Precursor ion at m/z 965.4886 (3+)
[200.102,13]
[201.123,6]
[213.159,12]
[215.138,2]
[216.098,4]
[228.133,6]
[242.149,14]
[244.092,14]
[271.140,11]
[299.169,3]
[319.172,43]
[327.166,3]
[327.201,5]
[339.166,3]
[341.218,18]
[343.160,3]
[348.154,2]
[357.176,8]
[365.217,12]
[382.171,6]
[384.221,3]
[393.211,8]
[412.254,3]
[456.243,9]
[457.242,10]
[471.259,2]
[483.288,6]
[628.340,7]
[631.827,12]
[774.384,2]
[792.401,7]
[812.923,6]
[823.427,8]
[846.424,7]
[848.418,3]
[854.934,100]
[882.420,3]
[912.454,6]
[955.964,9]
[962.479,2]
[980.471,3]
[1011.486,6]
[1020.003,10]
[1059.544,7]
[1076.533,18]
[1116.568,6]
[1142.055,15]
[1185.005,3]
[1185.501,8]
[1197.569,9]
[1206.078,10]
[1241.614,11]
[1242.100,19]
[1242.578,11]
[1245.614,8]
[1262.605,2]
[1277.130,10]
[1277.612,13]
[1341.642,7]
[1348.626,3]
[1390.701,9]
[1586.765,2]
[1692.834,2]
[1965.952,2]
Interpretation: LVQAAQMLQSDPYSVPARDYLIDGSR as its M+1 isotope
Est. probability: 90%
Formula: C126H201N35O41S; Matched intensity: 64%; Source protein: Vinculin (VCL, P18206); Location: 88-113; Organism: Homo sapiens; Measured neutral mass: 2893.444 Da (M+1 peak); Order taken from the database: P12-V15, P16-D19, Y20-D23, G24-R26
Ions assigned:
int QA: 200.10
b2: 213.16
int QS: 216.10
int VQ: 228.13
int LQ: 242.15
int QAA: 271.14
int VQA: 299.17
y3: 319.17
b3: 341.22
int PYS: 348.15
b4: 412.25
b5: 483.29
y11++: 631.83
y7: 823.43
y15-NH3++: 846.42
y15++: 854.93
y16++: 912.45
y17++: 955.96
y18-NH3++: 1011.49
y18++: 1020.00
y19++: 1076.53
y20++: 1142.06
y21-NH3++: 1197.57
y21++: 1206.08
y22++: 1241.61
y11-NH3: 1245.61
y23++: 1277.13
y25++: 1390.70

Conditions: Sample species: Homo sapiens. Experimental condition: clinical group: rheumatoid arthritis; material: CD56+ NK cells; treatment: tocilizumab; time: 4 months; method: LC-MS/MS Q Exactive. Protein cleavage by trypsin. Which fragmentation method? HCD.